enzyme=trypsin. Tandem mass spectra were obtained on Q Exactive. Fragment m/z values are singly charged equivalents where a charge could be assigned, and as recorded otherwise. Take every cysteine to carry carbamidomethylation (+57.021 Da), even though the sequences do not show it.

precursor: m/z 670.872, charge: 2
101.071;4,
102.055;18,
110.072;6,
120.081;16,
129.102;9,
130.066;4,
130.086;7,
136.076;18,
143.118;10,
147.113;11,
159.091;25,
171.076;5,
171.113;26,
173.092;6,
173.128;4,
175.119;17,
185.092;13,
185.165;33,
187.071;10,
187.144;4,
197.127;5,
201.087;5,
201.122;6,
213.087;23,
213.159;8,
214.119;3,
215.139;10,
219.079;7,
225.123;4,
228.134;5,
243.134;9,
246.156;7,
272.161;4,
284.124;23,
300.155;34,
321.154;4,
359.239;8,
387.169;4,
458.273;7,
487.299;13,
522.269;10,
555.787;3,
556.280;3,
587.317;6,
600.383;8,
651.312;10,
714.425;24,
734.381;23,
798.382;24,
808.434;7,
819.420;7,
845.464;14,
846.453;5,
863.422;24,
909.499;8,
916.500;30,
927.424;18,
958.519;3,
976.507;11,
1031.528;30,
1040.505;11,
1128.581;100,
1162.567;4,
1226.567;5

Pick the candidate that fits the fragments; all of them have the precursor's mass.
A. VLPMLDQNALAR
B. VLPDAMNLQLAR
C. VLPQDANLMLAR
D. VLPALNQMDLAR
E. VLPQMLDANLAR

Choice B (VLPDAMNLQLAR).

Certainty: 99%
Ions assigned:
101.07: Q immonium
175.12: y(1)
185.17: a(2)
213.16: b(2)
246.16: y(2)
284.12: int. PDA
359.24: y(3)
487.30: y(4)
555.79: y(10)-H2O 2+
556.28: y(10)-NH3 2+
600.38: y(5)
714.43: y(6)
845.46: y(7)
916.50: y(8)
1031.53: y(9)
1128.58: y(10)